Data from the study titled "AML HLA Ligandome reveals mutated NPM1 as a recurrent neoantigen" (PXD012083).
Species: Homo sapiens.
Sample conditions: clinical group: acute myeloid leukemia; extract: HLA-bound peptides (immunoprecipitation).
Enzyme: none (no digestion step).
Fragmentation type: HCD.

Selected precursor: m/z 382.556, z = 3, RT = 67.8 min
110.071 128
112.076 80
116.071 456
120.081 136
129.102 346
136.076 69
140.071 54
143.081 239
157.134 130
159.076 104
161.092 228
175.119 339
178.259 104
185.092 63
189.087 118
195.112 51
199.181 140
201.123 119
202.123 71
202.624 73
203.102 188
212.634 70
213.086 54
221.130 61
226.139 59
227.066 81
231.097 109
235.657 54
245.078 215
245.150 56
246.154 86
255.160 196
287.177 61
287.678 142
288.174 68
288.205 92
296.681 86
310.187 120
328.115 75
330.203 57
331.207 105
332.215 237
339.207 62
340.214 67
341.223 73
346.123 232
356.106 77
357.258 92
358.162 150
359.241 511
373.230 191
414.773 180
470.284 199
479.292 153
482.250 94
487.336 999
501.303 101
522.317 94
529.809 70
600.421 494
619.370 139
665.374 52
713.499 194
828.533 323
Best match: STEDLIKALR
Estimated confidence: almost certain, 99%
Next best: n/a
Mods: none
Formula: C49H88N14O17
Calculated monoisotopic mass: 1144.6452 Da
Share of listed intensity explained: 52%
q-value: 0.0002
Source protein: Centrosomal protein of 76 kDa (CEP76, Q8TAP6)
Organism: Homo sapiens
Precursor neutral mass: 1144.646 Da
Residues whose order the peaks leave open: none
Labelled peaks:
- y1+, 175.119
- y2+, 288.205
- y3+, 359.241
- y4+, 487.336
- y5+, 600.421
- y6+, 713.499
- y6++, 357.258
- y7+, 828.533
- y7++, 414.773
- y8++, 479.292
- y9++, 529.809
- b2+, 189.087
- y4-NH3++, 235.657
- y8-H2O++, 470.284
- a2+, 161.092
- int. TE-CO, 203.102
- int. TE-H2O, 213.086
- int. ED-H2O, 227.066
- int. TE, 231.097
- int. ED, 245.078
- int. TED-H2O, 328.115
- int. TED, 346.123
- int. EDL, 358.162